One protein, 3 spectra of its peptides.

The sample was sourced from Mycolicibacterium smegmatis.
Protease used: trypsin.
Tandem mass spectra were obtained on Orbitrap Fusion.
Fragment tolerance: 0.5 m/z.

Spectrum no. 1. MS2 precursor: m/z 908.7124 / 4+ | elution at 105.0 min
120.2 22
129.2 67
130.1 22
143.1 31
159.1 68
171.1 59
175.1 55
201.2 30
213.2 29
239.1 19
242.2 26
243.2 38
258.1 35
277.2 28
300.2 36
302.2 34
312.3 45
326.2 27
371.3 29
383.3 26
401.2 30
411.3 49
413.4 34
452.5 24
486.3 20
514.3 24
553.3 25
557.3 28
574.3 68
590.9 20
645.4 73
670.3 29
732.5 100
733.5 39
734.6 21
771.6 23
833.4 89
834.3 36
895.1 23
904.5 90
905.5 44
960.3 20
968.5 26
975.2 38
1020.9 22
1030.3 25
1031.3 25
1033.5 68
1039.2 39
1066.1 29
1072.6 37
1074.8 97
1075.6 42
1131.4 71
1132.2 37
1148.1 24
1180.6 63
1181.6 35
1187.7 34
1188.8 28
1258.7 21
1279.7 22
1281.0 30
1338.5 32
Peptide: LGLETSAEGVDWLLAQSEKPDLVFEATSAYVHR
Confidence: 99%
Assignments:
175.1	y1
312.3	y2
411.3	y3
574.3	y4
645.4	y5
732.5	y6
833.4	y7
904.5	y8
1033.5	y9
1180.6	y10
590.9	y10^2
1279.7	y11
975.2	y17^2
1039.2	y18^2
1074.8	y19^2
1131.4	y20^2
1187.7	y21^2
1281.0	y22^2
1338.5	y23^2
171.1	b2
413.4	b4
514.3	b5
1072.6	b11
1258.7	b12
557.3	y4-17
143.1	a2
120.2	imm(F)
159.1	imm(W)
733.5	y6 isotope
834.3	y7 isotope
905.5	y8 isotope
1181.6	y10 isotope

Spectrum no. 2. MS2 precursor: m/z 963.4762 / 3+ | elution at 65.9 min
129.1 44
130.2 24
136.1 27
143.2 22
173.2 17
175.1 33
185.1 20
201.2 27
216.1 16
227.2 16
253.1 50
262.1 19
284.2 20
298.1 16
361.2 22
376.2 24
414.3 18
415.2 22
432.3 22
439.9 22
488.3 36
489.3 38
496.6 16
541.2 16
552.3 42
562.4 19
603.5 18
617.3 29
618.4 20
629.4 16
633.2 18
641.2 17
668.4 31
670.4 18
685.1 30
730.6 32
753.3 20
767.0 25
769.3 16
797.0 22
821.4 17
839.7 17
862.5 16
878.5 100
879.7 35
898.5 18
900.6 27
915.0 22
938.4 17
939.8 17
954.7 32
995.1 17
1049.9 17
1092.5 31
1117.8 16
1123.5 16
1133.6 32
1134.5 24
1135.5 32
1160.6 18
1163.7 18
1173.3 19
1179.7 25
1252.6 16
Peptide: DHLDAPNVNM[Oxidation]VTC[Carbamidomethyl]GGQATIPIVHAVSR
Confidence: 99%
Assignments:
175.1	y1
262.1	y2
361.2	y3
432.3	y4
668.4	y6
878.5	y8
439.9	y8^2
1092.5	y10
1163.7	y11
253.1	b2
552.3	b5
862.5	b8
1123.5	b10
562.4	b10^2
1160.6	b22^2
414.3	y4-18
415.2	y4-17
879.7	y8 isotope

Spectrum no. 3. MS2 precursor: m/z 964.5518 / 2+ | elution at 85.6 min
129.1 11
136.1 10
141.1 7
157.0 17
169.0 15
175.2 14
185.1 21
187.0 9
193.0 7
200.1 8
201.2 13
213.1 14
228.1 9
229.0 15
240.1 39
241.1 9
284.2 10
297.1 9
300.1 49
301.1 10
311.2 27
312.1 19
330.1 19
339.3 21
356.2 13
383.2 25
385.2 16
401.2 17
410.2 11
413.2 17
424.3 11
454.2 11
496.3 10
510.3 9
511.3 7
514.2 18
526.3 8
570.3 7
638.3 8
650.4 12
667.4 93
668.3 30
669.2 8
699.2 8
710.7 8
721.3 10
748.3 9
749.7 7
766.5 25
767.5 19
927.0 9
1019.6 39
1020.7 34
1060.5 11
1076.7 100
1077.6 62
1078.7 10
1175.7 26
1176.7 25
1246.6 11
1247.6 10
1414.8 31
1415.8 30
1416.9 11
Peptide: AIDLTPAAVGPGVVPPANLR
Confidence: 99%
Assignments:
175.2	y1
570.3	y5
667.4	y6
766.5	y7
1019.6	y10
510.3	y10^2
1076.7	y11
1175.7	y12
1246.6	y13
1414.8	y15
185.1	b2
300.1	b3
413.2	b4
514.2	b5
650.4	y6-17
748.3	y7-18
749.7	y16-18^2
496.3	b5-18
157.0	a2 or y1-18
385.2	a4 or y3-17
668.3	y6 isotope
1077.6	y11 isotope
1247.6	y13 isotope
1415.8	y15 isotope

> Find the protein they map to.
Acetaldehyde dehydrogenase 2 (mhpF, A0R4S7).

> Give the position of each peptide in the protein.
LGLETSAEGVDWLLAQSEKPDLVFEATSAYVHR (50-82), AIDLTPAAVGPGVVPPANLR (95-114), DHLDAPNVNMVTCGGQATIPIVHAVSR (115-141).

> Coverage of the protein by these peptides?
Residue count: 80 covered of 307 total (26%).